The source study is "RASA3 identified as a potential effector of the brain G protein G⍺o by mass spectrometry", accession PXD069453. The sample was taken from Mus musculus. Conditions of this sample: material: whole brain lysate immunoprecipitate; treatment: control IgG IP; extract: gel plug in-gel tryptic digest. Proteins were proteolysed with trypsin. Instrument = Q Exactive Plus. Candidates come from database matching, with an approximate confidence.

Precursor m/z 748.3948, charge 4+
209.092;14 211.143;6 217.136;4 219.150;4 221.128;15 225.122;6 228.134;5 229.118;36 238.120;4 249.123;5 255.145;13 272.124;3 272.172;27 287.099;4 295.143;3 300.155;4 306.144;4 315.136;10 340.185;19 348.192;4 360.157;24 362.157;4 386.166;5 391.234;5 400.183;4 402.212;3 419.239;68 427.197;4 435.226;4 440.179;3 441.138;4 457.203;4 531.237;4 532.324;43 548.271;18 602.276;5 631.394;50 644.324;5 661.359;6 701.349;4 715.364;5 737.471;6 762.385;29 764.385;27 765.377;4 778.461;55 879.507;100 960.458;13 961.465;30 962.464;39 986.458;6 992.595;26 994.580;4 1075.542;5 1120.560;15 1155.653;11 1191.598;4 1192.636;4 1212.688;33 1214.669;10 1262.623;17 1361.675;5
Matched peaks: 272.172 is y2, 419.239 is y3, 532.324 is y4, 631.394 is y5, 778.461 is y6, 879.507 is y7, 992.595 is y8, 1155.653 is y9, 1212.688 is y10, 255.145 is y2-NH3, 402.212 is y3-NH3, 209.092 is b2-H2O, 306.144 is b3-H2O, 548.271 is b5-H2O, 661.359 is b6-H2O, 1120.560 is b10-H2O, 1191.598 is b11-H2O, 1262.623 is b12-H2O, 211.143 is int(PL), 221.128 is int(TF-CO), 228.134 is int(NI), 249.123 is int(TF), 272.124 is int(VGD), 287.099 is int(GDN), 340.185 is int(PLE), 348.192 is int(TFV), 386.166 is int(VGDN), 400.183 is int(GDNI), 435.226 is int(GYIT)
Putative IDs:
#1 EPPLELKDTDAAVGDNIGYITFVLFPR (90%)
Formula: C138H212N32O42 | Calculated mass: 2989.5437 Da | Precursor error: +2.1 ppm | Backbone bonds with an ion: 9 of 26 | Taxon: Mus musculus | Neutral mass: 2989.550 Da